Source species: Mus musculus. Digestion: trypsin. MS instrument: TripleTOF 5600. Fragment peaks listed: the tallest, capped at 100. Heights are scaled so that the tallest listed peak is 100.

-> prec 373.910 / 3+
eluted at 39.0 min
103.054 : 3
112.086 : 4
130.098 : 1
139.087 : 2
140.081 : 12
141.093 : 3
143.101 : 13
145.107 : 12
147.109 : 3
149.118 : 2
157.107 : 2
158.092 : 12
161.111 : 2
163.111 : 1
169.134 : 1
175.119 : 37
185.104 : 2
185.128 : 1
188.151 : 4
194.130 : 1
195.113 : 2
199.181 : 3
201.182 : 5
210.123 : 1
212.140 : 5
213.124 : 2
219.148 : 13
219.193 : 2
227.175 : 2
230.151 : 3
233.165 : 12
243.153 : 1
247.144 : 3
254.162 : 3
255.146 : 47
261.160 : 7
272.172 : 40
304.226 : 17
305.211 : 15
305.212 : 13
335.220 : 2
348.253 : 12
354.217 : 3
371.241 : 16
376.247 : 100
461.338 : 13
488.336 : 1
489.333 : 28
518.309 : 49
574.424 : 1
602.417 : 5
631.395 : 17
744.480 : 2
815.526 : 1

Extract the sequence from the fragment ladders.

Precursor m/z = 373.910, charge = 3+, neutral mass = 1118.708 Da.

y series | from C-terminus | start H2O + H+ (19.018):
y1 175.119: +156.101 = R
y2 272.172: +97.053 = P
y3 371.241: +99.069 = V
y4 518.309: +147.068 = F
y5 631.395: +113.086 = L/I
y6 744.480: +113.085 = L/I
Beyond the last y ion, up to the whole peptide (MH+): 375.24 = A with the terminal +304.21

Here is the b series, read from the N-terminus and starting from a proton (1.007):
b1 376.247: +375.240 = A with the terminal +304.21
b2 489.333: +113.086 = L/I
b3 602.417: +113.084 = L/I

Assigned peptide (+304.21)-ALLFVPR, theoretical mass 1118.712 Da. Caveat: nothing in these steps tells L from I.

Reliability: secure
Ions assigned: immonium R-NH3 at 112.086 | y(1)-H2O at 157.107 | y(1)-NH3 at 158.092 | y(1) at 175.119 | internal-LL-CO at 199.181 | internal-FV-CO at 219.148 | internal-LL at 227.175 | internal-LF-CO at 233.165 | internal-FV at 247.144 | y(2)-H2O at 254.162 | y(2)-NH3 at 255.146 | internal-LF at 261.160 | y(2) at 272.172 | cleaved tag at 305.212 | a(1) at 348.253 | y(3)-NH3 at 354.217 | y(3) at 371.241 | b(1) at 376.247 | a(2) at 461.338 | b(2) at 489.333 | y(4) at 518.309 | a(3) at 574.424 | b(3) at 602.417 | y(5) at 631.395 | y(6) at 744.480